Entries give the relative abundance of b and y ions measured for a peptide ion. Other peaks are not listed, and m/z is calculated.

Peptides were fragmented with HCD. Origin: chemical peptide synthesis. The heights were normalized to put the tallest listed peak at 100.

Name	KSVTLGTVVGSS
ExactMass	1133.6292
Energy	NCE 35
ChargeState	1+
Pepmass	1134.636
• 193.0819 4 (y2)
• 216.1343 8 (b2)
• 315.2027 27 (b3)
• 349.1718 11 (y4)
• 416.2504 25 (b4)
• 529.3344 67 (b5)
• 586.3559 33 (b6)
• 687.4036 63 (b7)
• 719.3934 6 (y8)
• 786.4720 100 (b8)
• 820.4411 4 (y9)
• 885.5404 57 (b9)
• 942.5618 11 (b10)
• 1029.5939 13 (b11)

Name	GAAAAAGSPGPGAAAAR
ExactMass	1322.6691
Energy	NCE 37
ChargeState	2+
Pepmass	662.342
• 129.0659 8 (b2)
• 175.1190 9 (y1)
• 200.1030 41 (b3)
• 246.1561 2 (y2)
• 271.1401 33 (b4)
• 317.1932 3 (y3)
• 342.1772 23 (b5)
• 384.2116 9 (y9²⁺)
• 388.2303 4 (y4)
• 413.2143 4 (b6)
• 427.7276 1 (y10²⁺)
• 459.2674 2 (y5)
• 470.2358 2 (b7)
• 516.2889 2 (y6)
• 557.2678 2 (b8)
• 613.3416 11 (y7)
• 670.3631 12 (y8)
• 767.4158 100 (y9)
• 854.4479 19 (y10)
• 911.4694 64 (y11)
• 982.5065 44 (y12)
• 1053.5436 21 (y13)
• 1124.5807 4 (y14)

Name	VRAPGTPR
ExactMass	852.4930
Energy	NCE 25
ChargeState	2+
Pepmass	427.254
• 175.1190 21 (y1)
• 256.1768 28 (b2)
• 264.1505 3 (y5²⁺)
• 272.1717 13 (y2)
• 327.2139 15 (b3)
• 430.2408 5 (y4)
• 527.2936 62 (y5)
• 582.3358 56 (b6)
• 598.3307 100 (y6)
• 679.3886 5 (b7)

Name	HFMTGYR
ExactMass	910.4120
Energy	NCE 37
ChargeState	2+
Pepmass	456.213
• 175.1190 52 (y1)
• 285.1346 41 (b2)
• 338.1823 2 (y2)
• 395.2037 7 (y3)
• 416.1751 1 (b3)
• 496.2514 23 (y4)
• 627.2919 83 (y5)
• 774.3604 100 (y6)

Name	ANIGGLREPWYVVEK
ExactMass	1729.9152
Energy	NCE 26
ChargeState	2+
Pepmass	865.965
• 147.1128 67 (y1)
• 276.1554 100 (y2)
• 375.2238 100 (y3)
• 474.2922 33 (y4)
• 629.3224 100 (b11²⁺)
• 678.8566 100 (b12²⁺)
• 811.4421 33 (b8)
• 1094.5741 33 (b10)
• 1257.6375 67 (b11)
• 1356.7059 100 (b12)
• 1455.7743 67 (b13)
• 1584.8169 33 (b14)

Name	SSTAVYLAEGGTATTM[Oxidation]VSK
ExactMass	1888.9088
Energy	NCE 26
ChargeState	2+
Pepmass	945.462
• 147.1128 4 (y1)
• 234.1448 21 (y2)
• 276.1190 4 (b3)
• 333.2133 12 (y3)
• 347.1561 35 (b4)
• 446.2245 39 (b5)
• 480.2487 11 (y4)
• 581.2963 20 (y5)
• 609.2878 23 (b6)
• 682.3440 21 (y6)
• 722.3719 25 (b7)
• 722.8530 8 (y14²⁺)
• 753.3811 17 (y7)
• 793.4091 18 (b8)
• 854.4288 16 (y8)
• 911.4503 43 (y9)
• 922.4517 21 (b9)
• 968.4717 100 (y10)
• 979.4731 8 (b10)
• 1036.4945 2 (b11)
• 1097.5143 76 (y11)
• 1137.5422 2 (b12)
• 1168.5514 97 (y12)
• 1208.5793 2 (b13)
• 1281.6355 43 (y13)
• 1309.6271 2 (b14)
• 1444.6989 45 (y14)
• 1543.7672 4 (y15)

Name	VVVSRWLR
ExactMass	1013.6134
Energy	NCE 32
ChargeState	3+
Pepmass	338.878
• 175.1190 89 (y1)
• 199.1441 18 (b2)
• 271.1765 4 (b5²⁺)
• 288.2030 13 (y2)
• 359.2114 22 (y5²⁺)
• 408.7456 100 (y6²⁺)
• 458.2798 88 (y7²⁺)
• 474.2823 22 (y3)

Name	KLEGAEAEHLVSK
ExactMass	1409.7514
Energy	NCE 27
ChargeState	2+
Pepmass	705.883
• 147.1128 26 (y1)
• 234.1448 88 (y2)
• 242.1863 27 (b2)
• 333.2133 49 (y3)
• 371.2289 29 (b3)
• 446.2973 17 (y4)
• 483.2380 63 (b9²⁺)
• 499.2875 20 (b5)
• 520.7722 9 (y10²⁺)
• 539.7800 100 (b10²⁺)
• 583.3562 22 (y5)
• 585.2935 30 (y11²⁺)
• 589.3142 90 (b11²⁺)
• 628.3301 9 (b6)
• 632.8303 48 (b12²⁺)
• 641.8355 51 (y12²⁺)
• 699.3672 10 (b7)
• 712.3988 9 (y6)
• 783.4359 26 (y7)
• 828.4098 22 (b8)
• 912.4785 35 (y8)
• 965.4687 25 (b9)
• 983.5156 11 (y9)
• 1040.5371 70 (y10)
• 1078.5527 42 (b10)
• 1169.5797 93 (y11)
• 1177.6212 64 (b11)
• 1264.6532 7 (b12)
• 1282.6637 44 (y12)